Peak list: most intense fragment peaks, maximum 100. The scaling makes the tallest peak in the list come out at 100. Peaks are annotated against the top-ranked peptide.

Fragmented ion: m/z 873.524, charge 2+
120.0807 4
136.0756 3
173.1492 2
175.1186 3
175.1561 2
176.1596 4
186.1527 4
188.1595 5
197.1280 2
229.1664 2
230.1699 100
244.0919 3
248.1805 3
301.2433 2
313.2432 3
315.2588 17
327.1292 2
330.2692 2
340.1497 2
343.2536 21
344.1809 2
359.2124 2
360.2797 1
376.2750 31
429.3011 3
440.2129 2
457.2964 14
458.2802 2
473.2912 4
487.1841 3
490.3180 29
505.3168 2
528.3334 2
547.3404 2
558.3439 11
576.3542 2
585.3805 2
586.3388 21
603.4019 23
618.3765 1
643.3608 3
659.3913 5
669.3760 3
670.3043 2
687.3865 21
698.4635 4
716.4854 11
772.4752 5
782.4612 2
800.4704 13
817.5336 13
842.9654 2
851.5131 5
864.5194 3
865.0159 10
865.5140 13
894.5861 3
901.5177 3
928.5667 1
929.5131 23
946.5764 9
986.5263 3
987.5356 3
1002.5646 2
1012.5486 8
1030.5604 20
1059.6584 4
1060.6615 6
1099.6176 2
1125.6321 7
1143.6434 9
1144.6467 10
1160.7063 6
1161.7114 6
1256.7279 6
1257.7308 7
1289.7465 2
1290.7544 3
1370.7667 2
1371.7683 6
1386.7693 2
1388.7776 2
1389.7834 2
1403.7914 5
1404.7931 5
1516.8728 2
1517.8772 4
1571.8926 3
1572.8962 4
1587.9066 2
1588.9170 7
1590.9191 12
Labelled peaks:
y1: 376.2750
y2: 490.3180
y3: 603.4019
y4: 716.4854
y5: 817.5336
y6: 946.5764
y7: 1059.6584
y8: 1160.7063
y9: 1289.7465
y10: 1403.7914
b1: 343.2536
b2: 457.2964
b3: 586.3388
b4: 687.3865
b5: 800.4704
b6: 929.5131
b7: 1030.5604
b8: 1143.6434
b9: 1256.7279
b10: 1370.7667
y2-17: 473.2912
y6-18: 928.5667
y10-17: 1386.7693
b4-18: 669.3760
b5-18: 782.4612
b7-18: 1012.5486
b8-18: 1125.6321
a1: 315.2588
a2: 429.3011
a3: 558.3439
a4: 659.3913
a5: 772.4752
a6: 901.5177
a7: 1002.5646
prec-18^2: 864.5194
prec-17^2: 865.0159
internal-NE: 244.0919
internal-ETL: 344.1809
whole tag: 230.1699
prec-17^2+i: 865.5140
b8+i: 1144.6467
y8+i: 1161.7114
b9+i: 1257.7308
y10+i: 1404.7931
Best match: (+229.16)-LNETLETILNK(+229.16) [99%]
Molecular formula: C72[13C]8H138N16[15N]2O24
Theoretical neutral mass: 1745.0340 Da
Matched intensity: 78%
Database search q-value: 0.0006
Measured neutral mass: 1745.033 Da
Residues whose order the peaks leave open: none

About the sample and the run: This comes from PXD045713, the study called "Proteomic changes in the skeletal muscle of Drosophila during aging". The sample under study is from Drosophila melanogaster. The protease here was trypsin. Instrument and fragmentation method: Orbitrap Fusion, HCD.